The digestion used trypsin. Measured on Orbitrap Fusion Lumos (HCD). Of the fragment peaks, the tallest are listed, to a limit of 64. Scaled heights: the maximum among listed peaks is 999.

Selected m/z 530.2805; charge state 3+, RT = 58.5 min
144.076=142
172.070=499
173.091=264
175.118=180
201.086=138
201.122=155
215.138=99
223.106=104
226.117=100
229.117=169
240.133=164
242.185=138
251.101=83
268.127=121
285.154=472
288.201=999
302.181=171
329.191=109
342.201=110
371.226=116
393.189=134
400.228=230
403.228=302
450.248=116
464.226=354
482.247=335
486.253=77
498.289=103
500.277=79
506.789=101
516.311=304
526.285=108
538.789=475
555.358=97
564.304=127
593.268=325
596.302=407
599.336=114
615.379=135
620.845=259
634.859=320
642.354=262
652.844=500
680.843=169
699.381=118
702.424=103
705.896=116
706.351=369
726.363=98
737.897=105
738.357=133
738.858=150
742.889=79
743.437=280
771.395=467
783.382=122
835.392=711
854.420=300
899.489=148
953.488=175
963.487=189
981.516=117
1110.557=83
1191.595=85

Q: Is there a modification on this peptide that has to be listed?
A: Yes, the following: oxidation on M13.

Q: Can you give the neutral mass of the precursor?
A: It comes to 1587.820 Da, via (m/z − 1.00728) × 3.

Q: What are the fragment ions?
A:
y1 +R: 175.118
y3 +AM[+15.9949]: 393.189
y4 +A: 464.226
y5 +E: 593.268
y6 +L: 706.351
y7 +E: 835.392
y8 +K: 963.487
y8^2: 482.247
y9^2 +L: 538.789
y10 +D: 1191.595
y10^2: 596.302
y11^2 +I: 652.844
y13^2 +GI: 737.897
b2 +NG: 172.070
b3 +I: 285.154
y3-64: 329.191
y4-64: 400.228
y6-64: 642.354
y7-64: 771.395
y8-64: 899.489
y8-64^2: 450.248
y9-64^2: 506.789
y10-64^2: 564.304
y11-64^2: 620.845
y13-64^2: 705.896
b3-17: 268.127
a2: 144.076
internal IID: 342.201
internal LKE: 371.226
internal DLKE: 486.253

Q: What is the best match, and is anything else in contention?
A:
#1 NGIIDLKELEAAM[+15.9949]R	secure

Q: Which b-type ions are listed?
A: b2 and b3.

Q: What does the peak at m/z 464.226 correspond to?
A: m/z 464.226 is labelled y4, which refers to the last 4 residues (AAMR), charge 1+.